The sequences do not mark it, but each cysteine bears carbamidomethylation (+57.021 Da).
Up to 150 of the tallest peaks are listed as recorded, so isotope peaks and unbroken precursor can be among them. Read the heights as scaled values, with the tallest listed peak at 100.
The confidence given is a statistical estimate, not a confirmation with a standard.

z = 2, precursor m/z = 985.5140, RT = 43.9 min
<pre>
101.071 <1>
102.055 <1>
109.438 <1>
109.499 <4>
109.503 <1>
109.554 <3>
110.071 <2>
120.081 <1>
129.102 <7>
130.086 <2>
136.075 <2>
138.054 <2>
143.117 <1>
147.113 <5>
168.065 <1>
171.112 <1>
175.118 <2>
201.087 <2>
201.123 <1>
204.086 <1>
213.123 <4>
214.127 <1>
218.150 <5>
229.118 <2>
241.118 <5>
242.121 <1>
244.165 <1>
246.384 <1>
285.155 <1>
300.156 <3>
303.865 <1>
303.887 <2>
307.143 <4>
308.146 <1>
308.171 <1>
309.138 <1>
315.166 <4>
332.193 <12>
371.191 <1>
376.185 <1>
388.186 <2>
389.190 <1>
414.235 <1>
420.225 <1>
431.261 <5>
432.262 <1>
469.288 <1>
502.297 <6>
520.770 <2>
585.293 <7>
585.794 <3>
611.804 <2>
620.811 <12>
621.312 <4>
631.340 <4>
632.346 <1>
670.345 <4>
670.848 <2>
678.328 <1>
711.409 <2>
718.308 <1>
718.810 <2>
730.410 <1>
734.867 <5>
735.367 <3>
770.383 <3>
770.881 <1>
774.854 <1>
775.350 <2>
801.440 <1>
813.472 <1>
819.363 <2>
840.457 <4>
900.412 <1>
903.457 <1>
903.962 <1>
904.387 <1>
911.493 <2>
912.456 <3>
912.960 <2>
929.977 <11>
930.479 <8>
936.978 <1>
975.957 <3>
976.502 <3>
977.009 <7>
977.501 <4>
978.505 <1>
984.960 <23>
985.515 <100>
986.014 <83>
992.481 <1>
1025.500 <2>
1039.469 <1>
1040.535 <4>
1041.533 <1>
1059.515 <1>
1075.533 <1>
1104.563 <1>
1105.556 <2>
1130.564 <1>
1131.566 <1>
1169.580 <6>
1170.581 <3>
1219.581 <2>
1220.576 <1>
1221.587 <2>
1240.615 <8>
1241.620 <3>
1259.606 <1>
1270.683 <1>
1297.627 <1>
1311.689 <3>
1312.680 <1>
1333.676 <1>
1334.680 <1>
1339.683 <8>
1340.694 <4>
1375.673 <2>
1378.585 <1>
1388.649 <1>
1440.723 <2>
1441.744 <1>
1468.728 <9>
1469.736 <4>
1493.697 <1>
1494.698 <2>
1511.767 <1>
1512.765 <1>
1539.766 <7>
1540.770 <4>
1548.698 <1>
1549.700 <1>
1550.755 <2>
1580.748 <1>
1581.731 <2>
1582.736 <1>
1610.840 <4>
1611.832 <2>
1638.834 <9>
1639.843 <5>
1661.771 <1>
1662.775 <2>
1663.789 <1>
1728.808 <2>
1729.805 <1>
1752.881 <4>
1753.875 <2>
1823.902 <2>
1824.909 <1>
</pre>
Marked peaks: 147.11 -> y1+ +K; 218.15 -> y2+ +A; 332.19 -> y3+ +N; 431.26 -> y4+ +V; 502.30 -> y5+ +A; 631.34 -> y6+ +E; 730.41 -> y7+ +V; 801.44 -> y8+ +A; 1130.56 -> y11+ +AEE; 1259.61 -> y12+ +E; 1388.65 -> y13+ +Q(+0.98); 469.29 -> b4+; 711.41 -> b6+ +LQ(+0.98); 840.46 -> b7+ +E; 911.49 -> b8+ +A; 1040.54 -> b9+ +E; 520.77 -> b9++; 1169.58 -> b10+ +E; 585.29 -> b10++; 1240.62 -> b11+ +A; 620.81 -> b11++; 1339.68 -> b12+ +V; 670.35 -> b12++; 1468.73 -> b13+ +E; 734.87 -> b13++; 1539.77 -> b14+ +A; 770.38 -> b14++; 1638.83 -> b15+ +V; 1752.88 -> b16+ +N; 1823.90 -> b17+ +A; 912.46 -> b17++; 129.10 -> y1-H2O+; 130.09 -> y1-NH3+; 201.12 -> y2-NH3+; 315.17 -> y3-NH3+; 414.24 -> y4-NH3+; 611.80 -> b11-H2O++; 903.46 -> b17-H2O++; 1311.69 -> a12+; 1440.72 -> a13+; 1511.77 -> a14+; 1610.84 -> a15+; 976.50 -> precursor-H2O++; 985.52 -> precursor++; 143.12 -> int AV-CO; 171.11 -> int AV; 201.09 -> int EA; 229.12 -> int VE; 285.16 -> int AVN; 300.16 -> int EAV; 371.19 -> int AVEA; 101.07 -> immonium Q; 102.06 -> immonium E; 432.26 -> y4+ M+1; 585.79 -> b10++ M+1; 621.31 -> b11++ M+1; 632.35 -> y6+ M+1; 670.85 -> b12++ M+1; 735.37 -> b13++ M+1; 770.88 -> b14++ M+1; 903.96 -> b17-H2O++ M+1; 912.96 -> b17++ M+1; 986.01 -> precursor++ M+1; 1041.53 -> b9+ M+1; 1131.57 -> y11+ M+1; 1170.58 -> b10+ M+1; 1241.62 -> b11+ M+1; 1340.69 -> b12+ M+1; 1469.74 -> b13+ M+1; 1512.77 -> a14+ M+1; 1540.77 -> b14+ M+1; 1611.83 -> a15+ M+1; 1639.84 -> b15+ M+1; 1753.88 -> b16+ M+1; 1824.91 -> b17+ M+1
Assignment: LAQRLQ(+0.98)EAEEAVEAVNAK
ID confidence: 0.98
Mods: deamidation on Q6
Calculated mass: 1969.0116 Da
Bonds covered: 14 of 17
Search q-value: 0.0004
From protein: Myosin-7 (MYH7, P12883)
Protein positions: 1393-1410
Protein's organism: Homo sapiens
Residues whose order the peaks leave open: L1-R4

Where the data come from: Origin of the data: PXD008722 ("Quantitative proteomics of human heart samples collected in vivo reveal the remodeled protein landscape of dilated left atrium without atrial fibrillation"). Sample: Homo sapiens. Experimental condition: material: right atrium biopsy; clinical group: mitral valve regurgitation; fraction: 10. Protein digestion was performed with trypsin. Note that the data were acquired on Q Exactive with HCD fragmentation.